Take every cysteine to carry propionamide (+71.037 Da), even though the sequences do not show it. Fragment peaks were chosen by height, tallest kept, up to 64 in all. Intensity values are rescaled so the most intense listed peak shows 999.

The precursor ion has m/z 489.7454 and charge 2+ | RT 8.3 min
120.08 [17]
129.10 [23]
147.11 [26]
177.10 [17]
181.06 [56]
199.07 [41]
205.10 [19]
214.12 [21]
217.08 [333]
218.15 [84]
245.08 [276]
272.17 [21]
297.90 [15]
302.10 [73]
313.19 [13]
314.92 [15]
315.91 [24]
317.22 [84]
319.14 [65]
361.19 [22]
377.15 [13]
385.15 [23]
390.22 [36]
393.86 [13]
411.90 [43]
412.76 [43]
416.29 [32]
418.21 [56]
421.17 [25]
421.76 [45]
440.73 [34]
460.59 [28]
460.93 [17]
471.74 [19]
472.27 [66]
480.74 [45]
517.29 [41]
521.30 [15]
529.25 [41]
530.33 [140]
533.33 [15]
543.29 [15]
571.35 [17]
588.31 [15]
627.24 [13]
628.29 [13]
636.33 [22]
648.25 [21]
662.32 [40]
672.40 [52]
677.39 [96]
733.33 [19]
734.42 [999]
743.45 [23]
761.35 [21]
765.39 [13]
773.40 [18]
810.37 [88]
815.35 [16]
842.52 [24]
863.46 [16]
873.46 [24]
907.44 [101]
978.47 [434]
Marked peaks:
120.08	immonium F
147.11	y(1)
214.12	int NV
217.08	a(2)
218.15	y(2)
245.08	b(2)
302.10	b(3)
317.22	y(3)
319.14	int GFN
361.19	int FNV
416.29	y(4)
418.21	int GFNV
480.74	p-18^2
530.33	y(5)
677.39	y(6)
734.42	y(7)
761.35	b(7)
815.35	b(8)-17
863.46	y(8)
Likeliest peptide: DEGFNVVAK
Estimated confidence: very strong
Precursor mass error: -5.7 ppm; Explained intensity: 59%; Cleavages seen: 8 of 8; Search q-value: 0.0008; Protein's organism: Dicentrarchus labrax; Measured neutral mass: 977.476 Da; Order taken from the database: none

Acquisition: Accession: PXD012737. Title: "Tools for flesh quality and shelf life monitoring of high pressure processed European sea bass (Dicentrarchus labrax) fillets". The biological source of the sample is Dicentrarchus labrax. The study tests how high pressure processing (600 MPa, 25 °C, 5 min) affects the quality and shelf life of European sea bass fillets stored at 2 °C, compared with unprocessed control fillets. Label-free SWATH-MS proteomics was run on pooled myofibrillar and sarcoplasmic protein extracts from control and processed fillets after short-term and long-term storage. Digestion: trypsin. The instrument in this experiment was TripleTOF 5600.